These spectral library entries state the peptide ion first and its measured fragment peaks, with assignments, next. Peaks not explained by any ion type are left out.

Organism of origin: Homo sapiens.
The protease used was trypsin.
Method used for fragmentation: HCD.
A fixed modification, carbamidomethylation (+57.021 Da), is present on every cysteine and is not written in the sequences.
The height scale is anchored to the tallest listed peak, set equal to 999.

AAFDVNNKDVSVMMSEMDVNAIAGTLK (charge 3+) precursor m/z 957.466
104.053 506 Imm-M
120.081 650 Imm-F
129.103 272 y1-H2O
130.087 179 y1-NH3
147.113 343 y1
217.082 323 int(SE)
242.150 754 int(IAG)
260.198 203 y2
405.178 219 b4
418.267 516 y4
489.304 734 y5
572.276 507 b11-H2O²⁺
581.280 234 b11²⁺
602.388 299 y6
621.811 452 b12-H2O²⁺
673.425 298 y7
696.334 175 b13²⁺
787.469 789 y8
886.538 475 y9
975.447 208 b9
1001.566 925 y10
1074.522 343 b10
1132.606 999 y11
1143.544 538 b11-H2O
1161.552 431 b11
1260.626 520 b12
1261.642 628 y12
1348.682 721 y13
1391.669 252 b13
1479.721 285 y14
Certainty: secure

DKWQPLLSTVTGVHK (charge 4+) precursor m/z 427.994
110.073 207 Imm-H
129.103 222 y1-H2O
130.087 71 y1-NH3
147.114 119 y1
159.093 183 Imm-W
161.094 104 int(ST-CO)
173.130 316 int(LS-CO)
183.151 436 int(PL-CO)
189.088 108 int(ST)
201.125 208 int(LS)
211.146 337 int(PL)
226.121 179 b2-H2O
244.131 150 b2
271.161 92 y5²⁺
279.639 98 b4²⁺
284.174 461 y2
294.157 72 int(GVH)
315.146 72 int(WQ)
320.695 80 y6²⁺
324.230 92 int(PLL)
328.166 140 b5²⁺
362.213 223 y7-H2O²⁺
371.220 141 y7²⁺
383.240 79 y3
395.209 152 int(TGVH)
414.736 269 y8²⁺
430.214 139 b3
440.265 320 y4
471.283 167 y9²⁺
523.303 121 y5-H2O
540.258 72 b4-H2O
541.243 316 b4-NH3
541.314 999 y5
558.272 610 b4
622.372 74 y6-H2O
640.383 466 y6
655.325 203 b5
741.431 397 y7
751.385 113 b6-NH3
768.411 100 b6
810.457 82 y8-H2O
828.464 560 y8
941.549 220 y9
Certainty: secure